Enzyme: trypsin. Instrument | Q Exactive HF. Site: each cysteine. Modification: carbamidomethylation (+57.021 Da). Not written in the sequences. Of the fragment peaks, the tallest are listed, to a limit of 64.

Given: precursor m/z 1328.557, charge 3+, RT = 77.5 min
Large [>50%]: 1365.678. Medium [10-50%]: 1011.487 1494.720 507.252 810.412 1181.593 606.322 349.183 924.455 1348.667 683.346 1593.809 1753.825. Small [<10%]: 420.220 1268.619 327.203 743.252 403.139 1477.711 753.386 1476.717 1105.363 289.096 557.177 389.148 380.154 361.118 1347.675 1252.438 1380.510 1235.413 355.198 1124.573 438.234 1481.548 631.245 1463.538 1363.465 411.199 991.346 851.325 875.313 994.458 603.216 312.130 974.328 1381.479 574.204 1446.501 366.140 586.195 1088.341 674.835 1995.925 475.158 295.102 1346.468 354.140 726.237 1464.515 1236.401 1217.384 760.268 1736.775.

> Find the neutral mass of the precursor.
Subtract 1.00728 from the m/z and multiply the result by 3: 3982.649 Da.

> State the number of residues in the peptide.
It has 36 residues.

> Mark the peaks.
| m/z | ion |
|---|---|
| 349.18 | y3 +SSR |
| 420.22 | y4 +A |
| 507.25 | y5 +S |
| 606.32 | y6 +V |
| 753.39 | y7 +F |
| 810.41 | y8 +G |
| 924.46 | y9 +N |
| 1011.49 | y10 +S |
| 1124.57 | y11 +I |
| 1181.59 | y12 +G |
| 1268.62 | y13 +S |
| 1365.68 | y14 +P |
| 683.35 | y14++ |
| 1494.72 | y15 +E |
| 1753.83 | y17 +CV |
| 1995.93 | y19 +NQ |
| 289.10 | b3 +CGA |
| 403.14 | b4 +N |
| 574.20 | b6 +GN |
| 875.31 | b8 +WD |
| 1105.36 | b10 +DD |
| 1252.44 | b11 +F |
| 1481.55 | b13 +QT |
| 994.46 | y10-NH3 |
| 1347.68 | y14-H2O |
| 1348.67 | y14-NH3 |
| 674.84 | y14-NH3++ |
| 1476.72 | y15-H2O |
| 1477.71 | y15-NH3 |
| 1736.78 | y17-NH3 |
| 557.18 | b6-NH3 |
| 743.25 | b7-NH3 |
| 1088.34 | b10-NH3 |
| 1235.41 | b11-NH3 |
| 1363.47 | b12-NH3 |
| 1463.54 | b13-H2O |
| 1464.52 | b13-NH3 |
| 355.20 | int PSGI |
| 361.12 | int CAE |
| 389.15 | int CVE |
| 475.16 | int CAEN |

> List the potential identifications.
CGANGNWDDDFQTFCAENQCVEPSGISNGFVSASSR
Confidence: very likely, 90%

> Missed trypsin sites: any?
Count: 0.

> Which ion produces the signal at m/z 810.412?
The peak at m/z 810.412 is the ion y8, which here means the last 8 residues (GFVSASSR), charge 1+.

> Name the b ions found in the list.
b3, b4, b6, b8, b10, b11 and b13.

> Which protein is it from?
Sushi, von Willebrand factor type A, EGF and pentraxin domain-containing protein 1 (DPMN_082738, A0A9D3Y9T2), residues 2888 to 2923.